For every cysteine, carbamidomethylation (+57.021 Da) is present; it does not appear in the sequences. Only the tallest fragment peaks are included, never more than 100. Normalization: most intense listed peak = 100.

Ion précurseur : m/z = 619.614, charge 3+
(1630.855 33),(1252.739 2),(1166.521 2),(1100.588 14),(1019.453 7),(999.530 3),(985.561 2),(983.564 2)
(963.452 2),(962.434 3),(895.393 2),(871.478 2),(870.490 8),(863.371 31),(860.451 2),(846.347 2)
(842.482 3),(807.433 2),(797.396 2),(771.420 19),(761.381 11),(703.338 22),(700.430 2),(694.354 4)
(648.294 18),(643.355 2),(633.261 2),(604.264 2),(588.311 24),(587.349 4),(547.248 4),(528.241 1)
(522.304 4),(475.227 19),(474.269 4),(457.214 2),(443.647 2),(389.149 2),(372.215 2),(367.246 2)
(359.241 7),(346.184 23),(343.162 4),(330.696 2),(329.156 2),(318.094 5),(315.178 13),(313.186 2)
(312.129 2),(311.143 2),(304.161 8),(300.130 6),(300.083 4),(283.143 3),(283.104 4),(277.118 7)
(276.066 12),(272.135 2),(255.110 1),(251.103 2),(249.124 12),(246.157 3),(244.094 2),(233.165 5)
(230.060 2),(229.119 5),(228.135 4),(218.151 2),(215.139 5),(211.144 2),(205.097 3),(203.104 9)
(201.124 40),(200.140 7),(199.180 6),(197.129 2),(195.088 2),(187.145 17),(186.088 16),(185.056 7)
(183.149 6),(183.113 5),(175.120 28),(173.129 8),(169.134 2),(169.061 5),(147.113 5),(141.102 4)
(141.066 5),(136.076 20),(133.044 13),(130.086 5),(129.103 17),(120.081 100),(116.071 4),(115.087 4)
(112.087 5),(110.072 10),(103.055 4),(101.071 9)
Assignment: NANIDYFGVCDLEGNR 99%
Formula: C78H117N23O28S
Monoisotopic mass: 1855.8159 Da
Bond coverage: 12 of 15
Source protein: Methyl-accepting chemotaxis protein (HMPREF9195_00325, A0AA87NN47)
Protein positions: 135-150
Precursor neutral mass: 1855.820 Da
Order not shown by the fragments: N1-A2, I4-D5, G14-N15
Fragment matches: {"imm. R-NH3": 112.087, "imm. F": 120.081, "imm. C(cam)": 133.044, "imm. Y": 136.076, "b2-NH3": 169.061, "y1": 175.120, "b2": 186.088, "internal-NI-CO": 200.140, "internal-ID-CO": 201.124, "internal-FG": 205.097, "internal-NI": 228.135, "internal-ID": 229.119, "a3": 272.135, "internal-CD": 276.066, "b3-NH3": 283.104, "b3": 300.130, "y3-NH3": 329.156, "y6-H2O 2+": 343.162, "y3": 346.184, "internal-CDL": 389.149, "y4-H2O": 457.214, "y4": 475.227, "b5": 528.241, "y5": 588.311, "y6": 703.338, "y7-NH3": 846.347, "y7": 863.371, "b8": 895.393, "y8": 962.434, "y9": 1019.453, "y10": 1166.521}

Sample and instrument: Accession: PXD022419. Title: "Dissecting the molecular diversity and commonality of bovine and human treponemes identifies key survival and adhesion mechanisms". The sample: material: cell pellet. Digestion of the proteins employed trypsin. Spectra were acquired on Q Exactive.